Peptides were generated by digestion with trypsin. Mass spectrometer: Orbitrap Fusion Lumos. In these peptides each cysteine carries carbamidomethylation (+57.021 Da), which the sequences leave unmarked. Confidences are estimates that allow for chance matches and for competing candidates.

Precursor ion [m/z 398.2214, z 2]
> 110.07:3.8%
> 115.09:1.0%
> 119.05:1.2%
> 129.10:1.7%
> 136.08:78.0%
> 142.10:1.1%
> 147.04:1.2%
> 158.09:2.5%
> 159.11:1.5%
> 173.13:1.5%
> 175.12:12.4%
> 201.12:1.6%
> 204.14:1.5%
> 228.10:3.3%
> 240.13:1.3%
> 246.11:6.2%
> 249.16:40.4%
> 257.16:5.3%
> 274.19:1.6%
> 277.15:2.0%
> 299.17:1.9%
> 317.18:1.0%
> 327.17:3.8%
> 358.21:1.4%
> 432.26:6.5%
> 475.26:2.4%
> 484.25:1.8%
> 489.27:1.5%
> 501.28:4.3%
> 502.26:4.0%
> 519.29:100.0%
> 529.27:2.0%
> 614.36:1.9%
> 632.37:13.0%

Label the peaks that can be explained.
175.12 y1 +R, 274.19 y2 +V, 432.26 y4 +GT, 519.29 y5 +S, 632.37 y6 +I, 277.15 b2 +YI, 158.09 y1-NH3, 257.16 y2-NH3, 358.21 y3-NH3, 501.28 y5-H2O, 502.26 y5-NH3, 614.36 y6-H2O, 249.16 a2, 173.13 int. IS-CO, 201.12 int. IS, 228.10 int. SGT-H2O, 246.11 int. SGT, 136.08 immonium Y

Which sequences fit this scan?
YISGTVR
Certainty: secure, 99%
Alternative assignments: nothing close